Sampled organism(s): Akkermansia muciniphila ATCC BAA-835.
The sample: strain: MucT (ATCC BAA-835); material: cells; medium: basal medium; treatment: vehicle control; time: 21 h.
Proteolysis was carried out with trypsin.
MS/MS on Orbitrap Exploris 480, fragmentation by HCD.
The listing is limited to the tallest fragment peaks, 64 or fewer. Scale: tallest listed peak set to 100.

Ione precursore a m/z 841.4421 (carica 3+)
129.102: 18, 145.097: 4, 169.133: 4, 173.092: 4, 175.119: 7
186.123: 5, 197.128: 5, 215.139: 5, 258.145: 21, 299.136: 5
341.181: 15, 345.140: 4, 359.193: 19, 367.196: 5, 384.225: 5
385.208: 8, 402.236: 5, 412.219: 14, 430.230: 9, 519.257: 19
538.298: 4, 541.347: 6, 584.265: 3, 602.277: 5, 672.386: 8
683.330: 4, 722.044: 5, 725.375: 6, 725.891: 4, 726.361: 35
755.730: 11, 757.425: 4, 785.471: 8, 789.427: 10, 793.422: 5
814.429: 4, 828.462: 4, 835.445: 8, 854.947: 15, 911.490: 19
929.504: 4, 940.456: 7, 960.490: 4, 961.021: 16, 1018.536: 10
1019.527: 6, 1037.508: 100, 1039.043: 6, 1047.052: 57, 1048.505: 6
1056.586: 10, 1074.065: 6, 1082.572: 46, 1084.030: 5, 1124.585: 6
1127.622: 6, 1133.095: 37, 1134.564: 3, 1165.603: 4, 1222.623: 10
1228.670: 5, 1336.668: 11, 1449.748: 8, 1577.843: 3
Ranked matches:
1. SGLTAGDVLMKLNGKPVDGMYSIR (0.99)
Modified residues: none; Elemental formula: C109H184N30O34S2; Calculated monoisotopic mass: 2521.3033 Da; Error: +0.5 ppm; Matched intensity: 82%; Bonds covered: 18 of 23; Protein: PDZ/DHR/GLGF domain protein (Amuc_0175, B2ULX5); Location: 202-225; Protein's organism: Akkermansia muciniphila
Annotation: 1037.508 y9 | 1047.052 y19 2+ | 1082.572 y20 2+ | 1133.095 y21 2+ | 726.361 y6 | 258.145 b3 | 359.193 b4 | 519.257 y9 2+ | 911.490 y16 2+ | 961.021 y17 2+ | 341.181 b4-H2O | 854.947 y15 2+ | 412.219 b5-H2O | 1336.668 y12 | 755.730 y21 3+ | 1018.536 y18 2+ | 1222.623 y11 | 789.427 y14 2+ | 430.230 b5 | 1449.748 y13 | 385.208 internal GDVL | 835.445 prec-H2O 3+ | 940.456 y8 | 175.119 y1 | 1124.585 y21-NH3 2+ | 725.375 y13 2+ | 215.139 internal LT | 602.277 b7 | 186.123 internal GK | 197.128 internal PV | 793.422 y22 3+ | 402.236 a5 | 173.092 internal TA | 345.140 internal TAGD | 169.133 internal PV-CO | 145.097 internal TA-CO | 538.298 y4 | 1165.603 y10 | 683.330 b8-H2O | 814.429 b9 | 1577.843 y14 | 584.265 b7-H2O